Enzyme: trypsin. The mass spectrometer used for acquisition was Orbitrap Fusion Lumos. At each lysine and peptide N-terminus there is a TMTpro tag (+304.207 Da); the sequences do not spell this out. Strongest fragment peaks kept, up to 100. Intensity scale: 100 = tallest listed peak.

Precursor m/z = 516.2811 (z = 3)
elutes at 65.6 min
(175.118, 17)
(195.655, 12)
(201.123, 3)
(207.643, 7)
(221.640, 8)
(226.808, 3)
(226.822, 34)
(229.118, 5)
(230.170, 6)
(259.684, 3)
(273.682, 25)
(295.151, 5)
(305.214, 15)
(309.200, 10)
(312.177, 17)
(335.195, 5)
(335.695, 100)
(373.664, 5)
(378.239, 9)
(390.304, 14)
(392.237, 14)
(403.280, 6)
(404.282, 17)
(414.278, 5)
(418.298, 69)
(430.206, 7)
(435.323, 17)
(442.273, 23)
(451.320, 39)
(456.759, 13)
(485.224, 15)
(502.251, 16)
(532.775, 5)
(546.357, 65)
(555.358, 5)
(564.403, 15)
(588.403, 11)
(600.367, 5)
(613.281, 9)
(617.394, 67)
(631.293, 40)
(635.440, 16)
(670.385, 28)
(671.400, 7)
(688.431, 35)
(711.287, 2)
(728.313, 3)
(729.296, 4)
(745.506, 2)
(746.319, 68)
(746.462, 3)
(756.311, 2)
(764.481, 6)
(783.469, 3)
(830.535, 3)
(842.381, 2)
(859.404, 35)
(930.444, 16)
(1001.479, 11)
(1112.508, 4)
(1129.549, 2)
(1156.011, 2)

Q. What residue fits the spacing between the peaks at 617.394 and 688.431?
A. With a residue mass of 71.037, alanine (A) matches the gap of 71.037.

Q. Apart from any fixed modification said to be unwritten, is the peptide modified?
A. Yes, the peptide has oxidation to kynurenine on W8.

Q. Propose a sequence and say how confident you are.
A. {"IQAALDEW[Trp->Kynurenin]HR": "very likely"}

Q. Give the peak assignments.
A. y1 at 175.118, internal LD-CO at 201.123, internal LD at 229.118, y2-NH3 at 295.151, tag ion at 305.214, y2 at 312.177, y5++ at 373.664, a1 at 390.304, b1 at 418.298, y6++ at 430.206, y3-NH3 at 485.224, y3 at 502.251, b2 at 546.357, b3-NH3 at 600.367, y4-H2O at 613.281, b3 at 617.394, y4 at 631.293, b4-NH3 at 671.400, b4 at 688.431, y5-H2O at 728.313, y5-NH3 at 729.296, y5 at 746.319, y6-NH3 at 842.381, y6 at 859.404, y7 at 930.444, y8 at 1001.479, y9-NH3 at 1112.508

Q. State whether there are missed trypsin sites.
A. No missed sites.